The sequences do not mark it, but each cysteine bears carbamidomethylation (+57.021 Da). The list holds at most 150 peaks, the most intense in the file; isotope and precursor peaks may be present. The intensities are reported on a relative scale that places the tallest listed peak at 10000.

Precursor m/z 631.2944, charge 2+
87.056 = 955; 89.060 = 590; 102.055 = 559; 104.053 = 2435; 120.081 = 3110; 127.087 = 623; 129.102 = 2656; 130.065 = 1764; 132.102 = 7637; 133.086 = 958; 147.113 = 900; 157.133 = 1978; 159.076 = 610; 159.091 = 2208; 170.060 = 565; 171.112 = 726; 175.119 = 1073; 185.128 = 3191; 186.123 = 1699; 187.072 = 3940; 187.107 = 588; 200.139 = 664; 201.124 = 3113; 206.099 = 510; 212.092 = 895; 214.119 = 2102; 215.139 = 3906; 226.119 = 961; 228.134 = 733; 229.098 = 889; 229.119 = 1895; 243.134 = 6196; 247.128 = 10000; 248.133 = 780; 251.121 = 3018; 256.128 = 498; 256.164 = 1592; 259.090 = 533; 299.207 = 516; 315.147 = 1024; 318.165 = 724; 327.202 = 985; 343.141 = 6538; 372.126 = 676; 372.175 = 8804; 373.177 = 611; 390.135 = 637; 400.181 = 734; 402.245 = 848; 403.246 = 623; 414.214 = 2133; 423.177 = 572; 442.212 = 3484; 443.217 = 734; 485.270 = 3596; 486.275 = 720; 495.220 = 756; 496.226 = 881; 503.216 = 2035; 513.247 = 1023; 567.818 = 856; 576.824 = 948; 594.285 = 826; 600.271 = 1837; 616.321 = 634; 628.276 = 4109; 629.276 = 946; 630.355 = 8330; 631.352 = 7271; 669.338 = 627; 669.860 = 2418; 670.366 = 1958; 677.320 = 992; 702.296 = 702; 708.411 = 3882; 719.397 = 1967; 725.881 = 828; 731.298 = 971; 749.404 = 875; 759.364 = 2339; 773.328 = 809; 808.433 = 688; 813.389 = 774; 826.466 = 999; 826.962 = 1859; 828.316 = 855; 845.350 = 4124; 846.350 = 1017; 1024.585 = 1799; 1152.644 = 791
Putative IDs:
1. IEEMPMNVADL, probability 99%
Calculated monoisotopic mass: 1260.5730 Da
Precursor error: +1.0 ppm
Share of listed intensity explained: 43%
Bonds covered: 8 of 10
Organism: Nezara viridula
Specificity: one end was not made by the enzyme
Assignments: y2 at 247.128; b3 at 372.175; y1 at 132.102; int(PMN) at 343.141; b2 at 243.134; b7 at 845.350; int(PMNVAD) at 628.276; a2 at 215.139; int(PMNV) at 442.212; M immonium at 104.053; y7 at 759.364; b4 at 503.216; y2-H2O at 229.119; b5 at 600.271; int(PMNVA) at 513.247; b7 M+1 at 846.350; N immonium at 87.056; int(PMNVAD) M+1 at 629.276; b7-NH3 at 828.316; y2 M+1 at 248.133; int(PMNV) M+1 at 443.217; int(NVAD) at 400.181; y3 at 318.165; int(EEM) at 390.135; b3 M+1 at 373.177; E immonium at 102.055

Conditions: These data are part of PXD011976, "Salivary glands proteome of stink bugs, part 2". organism=Nezara viridula. Sample conditions: material: salivary glands; sex and stage: mature female; extract: soluble protein extract, trypsin digest. Protein digestion was performed with trypsin. Spectrometer: Q Exactive Plus.